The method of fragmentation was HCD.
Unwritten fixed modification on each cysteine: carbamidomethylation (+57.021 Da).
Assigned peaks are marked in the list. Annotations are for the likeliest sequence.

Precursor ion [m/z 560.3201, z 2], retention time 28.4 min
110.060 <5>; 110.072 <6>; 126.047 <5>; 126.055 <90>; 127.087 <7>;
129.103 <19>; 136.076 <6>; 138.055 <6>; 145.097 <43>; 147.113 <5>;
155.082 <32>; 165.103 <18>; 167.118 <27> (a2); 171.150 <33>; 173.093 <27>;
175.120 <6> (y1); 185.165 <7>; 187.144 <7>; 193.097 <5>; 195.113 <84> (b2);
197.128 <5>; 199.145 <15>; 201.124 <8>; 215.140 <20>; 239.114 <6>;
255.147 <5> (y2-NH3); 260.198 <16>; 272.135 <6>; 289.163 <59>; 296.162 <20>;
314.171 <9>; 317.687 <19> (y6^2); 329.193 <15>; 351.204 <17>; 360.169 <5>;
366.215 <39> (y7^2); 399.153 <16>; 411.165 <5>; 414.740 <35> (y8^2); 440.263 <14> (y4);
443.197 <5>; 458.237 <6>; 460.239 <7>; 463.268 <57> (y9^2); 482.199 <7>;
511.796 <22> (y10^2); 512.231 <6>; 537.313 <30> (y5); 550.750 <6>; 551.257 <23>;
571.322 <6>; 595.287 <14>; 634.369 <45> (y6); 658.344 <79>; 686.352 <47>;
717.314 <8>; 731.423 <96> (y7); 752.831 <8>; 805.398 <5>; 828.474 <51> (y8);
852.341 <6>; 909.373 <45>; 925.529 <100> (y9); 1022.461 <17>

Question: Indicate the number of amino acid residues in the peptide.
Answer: It contains 11 residues.

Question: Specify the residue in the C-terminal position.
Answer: Arginine, written R.

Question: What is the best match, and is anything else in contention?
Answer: PPPPPPPAPPR [99%]